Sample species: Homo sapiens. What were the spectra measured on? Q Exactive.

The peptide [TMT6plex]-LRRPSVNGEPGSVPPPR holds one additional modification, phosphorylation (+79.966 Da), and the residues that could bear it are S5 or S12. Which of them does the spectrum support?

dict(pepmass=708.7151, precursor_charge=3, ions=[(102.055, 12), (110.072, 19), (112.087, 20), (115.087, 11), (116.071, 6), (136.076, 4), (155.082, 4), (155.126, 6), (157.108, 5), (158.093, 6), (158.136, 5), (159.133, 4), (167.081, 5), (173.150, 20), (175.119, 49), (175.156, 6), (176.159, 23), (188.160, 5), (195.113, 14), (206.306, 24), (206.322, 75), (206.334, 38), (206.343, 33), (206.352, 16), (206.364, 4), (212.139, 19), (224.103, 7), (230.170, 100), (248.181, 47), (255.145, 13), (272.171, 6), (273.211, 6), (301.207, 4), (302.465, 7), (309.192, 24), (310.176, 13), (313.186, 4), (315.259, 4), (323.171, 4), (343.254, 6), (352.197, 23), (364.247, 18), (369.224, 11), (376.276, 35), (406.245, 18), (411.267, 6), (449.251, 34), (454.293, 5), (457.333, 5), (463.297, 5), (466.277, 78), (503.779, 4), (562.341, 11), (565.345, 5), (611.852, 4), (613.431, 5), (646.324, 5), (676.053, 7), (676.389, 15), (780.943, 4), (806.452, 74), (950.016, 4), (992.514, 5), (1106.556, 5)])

The peptide is [TMT6plex]-LRRPS[Phospho]VNGEPGSVPPPR; the site is S5. The modification must be on S5, not on S12, to fit y8 at 806.452, y10 at 992.514 and y11 at 1106.556.

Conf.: 99%
Peak assignments:
102.055,E immonium
112.087,R-NH3 immonium
157.108,y1-H2O
158.093,y1-NH3
175.119,y1
230.170,cleaved tag
255.145,y2-NH3
272.171,y2
315.259,a1
343.254,b1
352.197,y3-NH3
369.224,y3
411.267,b5-H3PO4++
449.251,y4-NH3
466.277,y4
565.345,y5
676.053,p-H3PO4+++
676.389,p-H3PO4+++ isotope
780.943,b13-H3PO4++
806.452,y8
992.514,y10
1106.556,y11